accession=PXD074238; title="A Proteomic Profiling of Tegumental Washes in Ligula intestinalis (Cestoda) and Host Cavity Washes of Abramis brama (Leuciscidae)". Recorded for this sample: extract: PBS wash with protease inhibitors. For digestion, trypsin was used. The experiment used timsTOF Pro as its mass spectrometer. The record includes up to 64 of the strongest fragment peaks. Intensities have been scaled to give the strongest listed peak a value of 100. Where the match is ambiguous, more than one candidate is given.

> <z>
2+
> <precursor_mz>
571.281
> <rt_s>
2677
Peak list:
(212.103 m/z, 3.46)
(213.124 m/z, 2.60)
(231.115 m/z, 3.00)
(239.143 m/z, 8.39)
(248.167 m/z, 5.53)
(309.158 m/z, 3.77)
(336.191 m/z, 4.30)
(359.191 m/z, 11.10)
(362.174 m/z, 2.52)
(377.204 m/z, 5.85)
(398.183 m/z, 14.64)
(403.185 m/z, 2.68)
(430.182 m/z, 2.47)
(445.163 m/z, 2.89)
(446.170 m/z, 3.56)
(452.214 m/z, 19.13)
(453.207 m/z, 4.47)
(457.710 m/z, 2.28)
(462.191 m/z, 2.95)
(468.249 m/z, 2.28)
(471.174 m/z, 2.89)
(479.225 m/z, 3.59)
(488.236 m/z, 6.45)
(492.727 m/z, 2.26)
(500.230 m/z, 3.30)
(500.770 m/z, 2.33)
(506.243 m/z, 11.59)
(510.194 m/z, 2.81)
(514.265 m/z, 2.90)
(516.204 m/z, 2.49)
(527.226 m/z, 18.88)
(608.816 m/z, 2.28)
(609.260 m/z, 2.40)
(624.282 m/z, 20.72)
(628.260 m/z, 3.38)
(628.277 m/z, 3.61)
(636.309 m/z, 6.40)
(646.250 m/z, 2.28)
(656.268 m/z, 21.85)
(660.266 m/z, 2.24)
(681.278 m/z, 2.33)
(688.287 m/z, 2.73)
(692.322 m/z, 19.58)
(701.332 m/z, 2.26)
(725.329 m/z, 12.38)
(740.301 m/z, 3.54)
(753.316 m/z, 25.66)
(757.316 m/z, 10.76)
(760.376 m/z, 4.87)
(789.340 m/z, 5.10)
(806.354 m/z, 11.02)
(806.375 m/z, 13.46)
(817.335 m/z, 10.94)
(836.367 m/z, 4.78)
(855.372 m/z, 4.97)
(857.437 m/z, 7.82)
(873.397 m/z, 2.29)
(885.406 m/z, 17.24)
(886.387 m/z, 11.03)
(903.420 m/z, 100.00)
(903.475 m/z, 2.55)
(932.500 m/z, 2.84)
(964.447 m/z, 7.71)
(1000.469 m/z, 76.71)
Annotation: y3 (377.204), y4 (506.243), y5 (692.322), y6 (806.375), y7 (903.420), y7^2 (452.214), y8 (1000.469), b2 (239.143), b3 (336.191), b5 (636.309), y3-18 (359.191), y4-18 (488.236), y6-17 (789.340), y7-18 (885.406), y7-17 (886.387), int(PN) (212.103), int(PPN) (309.158), int(PNW) (398.183), int(PNWE) (527.226), int(PPNWE) (624.282), int(PNWEE) (656.268), int(PPNWEE) (753.316), int(PNWEET) (757.316)
Proposed peptide: (+27.99)-IPPNWEETK, probability 85%
Elemental formula: C52H76N12O17 | Calculated mass: 1140.5451 Da | Bonds covered: 6 of 8 | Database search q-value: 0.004 | Order taken from the database: E7-K9